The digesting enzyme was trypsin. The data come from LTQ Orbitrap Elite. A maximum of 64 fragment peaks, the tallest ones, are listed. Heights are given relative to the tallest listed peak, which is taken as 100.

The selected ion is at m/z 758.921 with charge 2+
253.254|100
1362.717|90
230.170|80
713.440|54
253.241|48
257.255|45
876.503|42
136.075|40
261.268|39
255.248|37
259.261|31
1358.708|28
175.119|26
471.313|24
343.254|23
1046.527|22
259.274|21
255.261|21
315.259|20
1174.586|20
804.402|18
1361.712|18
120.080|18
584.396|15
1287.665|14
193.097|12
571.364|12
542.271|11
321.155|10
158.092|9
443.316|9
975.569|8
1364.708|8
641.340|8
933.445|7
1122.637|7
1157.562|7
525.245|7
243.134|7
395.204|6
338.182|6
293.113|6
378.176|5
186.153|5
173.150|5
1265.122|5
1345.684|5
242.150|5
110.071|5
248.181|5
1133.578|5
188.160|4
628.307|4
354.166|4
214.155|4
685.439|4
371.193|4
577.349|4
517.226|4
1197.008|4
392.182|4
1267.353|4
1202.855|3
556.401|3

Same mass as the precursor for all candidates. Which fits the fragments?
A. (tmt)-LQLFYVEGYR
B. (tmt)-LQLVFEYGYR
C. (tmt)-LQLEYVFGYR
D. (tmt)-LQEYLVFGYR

C, peptide (tmt)-LQLEYVFGYR.

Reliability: 99%
Labelled peaks:
- y(1), 175.119
- y(2), 338.182
- y(3), 395.204
- y(4), 542.271
- y(5), 641.340
- y(6), 804.402
- y(7), 933.445
- y(8), 1046.527
- y(9), 1174.586
- b(1), 343.254
- b(2), 471.313
- b(3), 584.396
- b(4), 713.440
- b(5), 876.503
- b(6), 975.569
- b(7), 1122.637
- y(1)-NH3, 158.092
- y(2)-NH3, 321.155
- y(3)-NH3, 378.176
- y(4)-NH3, 525.245
- y(9)-NH3, 1157.562
- a(1), 315.259
- a(2), 443.316
- a(3), 556.401
- a(4), 685.439
- internal QLE, 371.193
- internal EYV, 392.182
- imm. F, 120.080
- imm. Y, 136.075
- intact tag, 230.170